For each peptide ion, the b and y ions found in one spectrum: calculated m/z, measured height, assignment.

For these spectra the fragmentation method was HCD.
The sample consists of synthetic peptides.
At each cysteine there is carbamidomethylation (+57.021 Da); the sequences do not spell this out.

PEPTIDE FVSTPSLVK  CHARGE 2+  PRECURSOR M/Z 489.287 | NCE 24
  147.113 [1%] y1+
  246.181 [1%] y2+
  247.144 [33%] b2+
  272.179 [1%] y5++
  322.703 [1%] y6++
  334.176 [2%] b3+
  359.265 [1%] y3+
  366.219 [1%] y7++
  415.753 [1%] y8++
  435.224 [1%] b4+
  446.297 [1%] y4+
  543.350 [10%] y5+
  644.398 [5%] y6+
  731.430 [100%] y7+
  830.498 [5%] y8+

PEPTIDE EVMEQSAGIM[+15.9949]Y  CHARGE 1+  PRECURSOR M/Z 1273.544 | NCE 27
  229.118 [14%] b2+
  329.117 [100%] y2+
  360.159 [21%] b3+
  442.201 [16%] y3+
  489.201 [21%] b4+
  499.222 [14%] y4+
  570.259 [34%] y5+
  617.260 [26%] b5+
  657.291 [40%] y6+
  704.292 [33%] b6+
  775.329 [17%] b7+
  785.350 [15%] y7+
  832.351 [59%] b8+
  914.392 [4%] y8+
  945.435 [35%] b9+
  1045.433 [2%] y9+
  1092.470 [12%] b10+

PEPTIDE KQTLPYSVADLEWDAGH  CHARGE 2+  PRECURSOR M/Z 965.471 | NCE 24
  156.077 [49%] y1+
  213.098 [31%] y2+
  257.161 [12%] b2+
  284.135 [36%] y3+
  358.208 [10%] b3+
  399.162 [22%] y4+
  471.293 [100%] b4+
  568.345 [3%] b5+
  585.242 [24%] y5+
  714.284 [15%] y6+
  730.328 [8%] y13++
  731.409 [11%] b6+
  786.870 [3%] y14++
  818.441 [5%] b7+
  827.368 [21%] y7+
  901.423 [15%] y16++
  917.509 [17%] b8+
  988.546 [8%] b9+
  1013.432 [24%] y9+
  1103.573 [14%] b10+
  1112.501 [10%] y10+
  1199.533 [9%] y11+
  1216.657 [8%] b11+
  1345.700 [6%] b12+
  1362.596 [3%] y12+
  1459.649 [39%] y13+

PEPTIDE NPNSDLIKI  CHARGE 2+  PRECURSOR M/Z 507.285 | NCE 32
  132.102 [21%] y1+
  212.103 [20%] b2+
  260.197 [100%] y2+
  326.146 [3%] b3+
  373.281 [18%] y3+
  413.178 [5%] b4+
  450.263 [51%] y8++
  486.365 [11%] y4+
  601.392 [7%] y5+
  641.289 [16%] b6+
  688.424 [18%] y6+
  754.373 [6%] b7+
  802.467 [20%] y7+
  899.520 [5%] y8+

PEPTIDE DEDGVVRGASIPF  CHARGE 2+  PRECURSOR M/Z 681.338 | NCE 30
  166.086 [1%] y1+
  245.077 [2%] b2+
  263.139 [100%] y2+
  360.104 [1%] b3+
  374.211 [1%] y7++
  376.223 [2%] y3+
  417.125 [1%] b4+
  450.215 [1%] b9++
  493.731 [1%] b10++
  516.194 [1%] b5+
  598.799 [1%] b12++
  615.262 [1%] b6+
  747.415 [1%] y7+
  771.363 [1%] b7+
  828.385 [1%] b8+
  846.483 [2%] y8+
  899.422 [1%] b9+
  945.552 [1%] y9+
  986.454 [7%] b10+
  1002.573 [1%] y10+
  1099.538 [35%] b11+
  1117.600 [1%] y11+

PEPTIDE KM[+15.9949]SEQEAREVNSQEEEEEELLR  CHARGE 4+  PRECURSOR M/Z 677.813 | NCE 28
  175.119 [84%] y1+
  276.138 [9%] b2+
  288.203 [70%] y2+
  401.287 [46%] y3+
  469.217 [9%] b12+++
  530.330 [65%] y4+
  553.251 [14%] b9++
  602.785 [45%] b10++
  659.372 [90%] y5+
  659.806 [100%] b11++
  703.322 [41%] b12++
  767.352 [52%] b13++
  788.415 [80%] y6+
  831.873 [47%] b14++
  896.394 [24%] b15++
  917.457 [69%] y7+
  960.916 [11%] b16++
  1046.500 [40%] y8+
  1175.543 [22%] y9+

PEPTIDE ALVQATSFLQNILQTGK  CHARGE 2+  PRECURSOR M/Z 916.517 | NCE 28
  147.113 [8%] y1+
  185.128 [44%] b2+
  204.134 [29%] y2+
  284.197 [33%] b3+
  305.182 [56%] y3+
  412.255 [24%] b4+
  433.241 [48%] y4+
  483.293 [39%] b5+
  546.325 [56%] y5+
  584.340 [15%] b6+
  659.409 [14%] y6+
  773.452 [50%] y7+
  774.923 [19%] y14++
  824.457 [9%] y15++
  901.510 [66%] y8+
  931.525 [14%] b9+
  1014.594 [52%] y9+
  1059.583 [10%] b10+
  1161.663 [56%] y10+
  1173.626 [9%] b11+
  1248.695 [75%] y11+
  1286.710 [16%] b12+
  1349.742 [100%] y12+
  1420.779 [71%] y13+
  1548.838 [20%] y14+